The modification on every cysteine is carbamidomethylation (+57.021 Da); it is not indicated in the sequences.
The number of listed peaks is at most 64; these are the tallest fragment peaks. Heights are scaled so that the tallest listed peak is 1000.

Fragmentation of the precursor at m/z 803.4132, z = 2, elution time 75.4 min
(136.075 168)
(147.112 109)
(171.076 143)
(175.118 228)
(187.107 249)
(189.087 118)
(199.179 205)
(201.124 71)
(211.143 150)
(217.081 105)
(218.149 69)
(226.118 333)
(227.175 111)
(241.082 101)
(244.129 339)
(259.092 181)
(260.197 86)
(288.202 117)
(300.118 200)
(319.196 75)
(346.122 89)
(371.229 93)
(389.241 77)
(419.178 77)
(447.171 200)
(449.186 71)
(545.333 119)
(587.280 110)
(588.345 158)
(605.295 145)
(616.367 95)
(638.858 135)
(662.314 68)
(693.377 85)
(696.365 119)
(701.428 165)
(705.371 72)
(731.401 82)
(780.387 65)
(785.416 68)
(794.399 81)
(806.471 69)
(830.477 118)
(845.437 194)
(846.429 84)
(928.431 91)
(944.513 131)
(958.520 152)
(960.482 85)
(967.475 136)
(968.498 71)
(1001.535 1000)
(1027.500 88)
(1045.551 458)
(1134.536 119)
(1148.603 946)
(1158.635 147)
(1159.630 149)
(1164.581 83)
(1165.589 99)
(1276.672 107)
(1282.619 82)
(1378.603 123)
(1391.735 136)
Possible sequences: {"DVDKFGNEITQLAR": "99%"}
Mods: none; Molecular formula: C69H112N20O24; Monoisotopic mass: 1604.8158 Da; Precursor error: -2.5 ppm; Matched intensity: 37%; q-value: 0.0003; Protein match: Nuclear protein localization protein 4 homolog (NPLOC4, Q8TAT6); Protein positions: 428-441; Neutral mass: 1604.812 Da; Order not shown by the fragments: D1-V2, T10-A13
Fragment annotation:
(136.075 168) [?]
(147.112 109) [?]
(171.076 143) [?]
(175.118 228) [y(1)]
(187.107 249) [a(2)]
(189.087 118) [?]
(199.179 205) [?]
(201.124 71) [?]
(211.143 150) [?]
(217.081 105) [?]
(218.149 69) [?]
(226.118 333) [?]
(227.175 111) [?]
(241.082 101) [?]
(244.129 339) [?]
(259.092 181) [?]
(260.197 86) [?]
(288.202 117) [?]
(300.118 200) [?]
(319.196 75) [?]
(346.122 89) [?]
(371.229 93) [?]
(389.241 77) [?]
(419.178 77) [?]
(447.171 200) [?]
(449.186 71) [?]
(545.333 119) [?]
(587.280 110) [b(5)-H2O]
(588.345 158) [y(5)]
(605.295 145) [b(5)]
(616.367 95) [?]
(638.858 135) [y(11)++]
(662.314 68) [b(6)]
(693.377 85) [?]
(696.365 119) [y(12)++]
(701.428 165) [y(6)]
(705.371 72) [?]
(731.401 82) [?]
(780.387 65) [?]
(785.416 68) [?]
(794.399 81) [?]
(806.471 69) [?]
(830.477 118) [y(7)]
(845.437 194) [?]
(846.429 84) [?]
(928.431 91) [?]
(944.513 131) [y(8)]
(958.520 152) [?]
(960.482 85) [?]
(967.475 136) [?]
(968.498 71) [?]
(1001.535 1000) [y(9)]
(1027.500 88) [?]
(1045.551 458) [?]
(1134.536 119) [?]
(1148.603 946) [y(10)]
(1158.635 147) [?]
(1159.630 149) [?]
(1164.581 83) [?]
(1165.589 99) [?]
(1276.672 107) [?]
(1282.619 82) [?]
(1378.603 123) [?]
(1391.735 136) [y(12)]

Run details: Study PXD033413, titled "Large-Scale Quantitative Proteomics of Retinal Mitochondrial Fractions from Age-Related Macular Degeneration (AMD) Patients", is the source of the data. The sample was sourced from Homo sapiens. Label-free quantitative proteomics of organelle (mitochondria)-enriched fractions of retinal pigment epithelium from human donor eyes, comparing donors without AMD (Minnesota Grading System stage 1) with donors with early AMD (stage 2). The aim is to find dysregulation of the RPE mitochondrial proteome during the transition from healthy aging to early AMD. Conditions of this sample: material: retinal pigment epithelium, organelle-enriched fraction; clinical group: no AMD (Minnesota Grading System stage 1). Proteins were digested with trypsin. Instrument of acquisition: Orbitrap Fusion Lumos.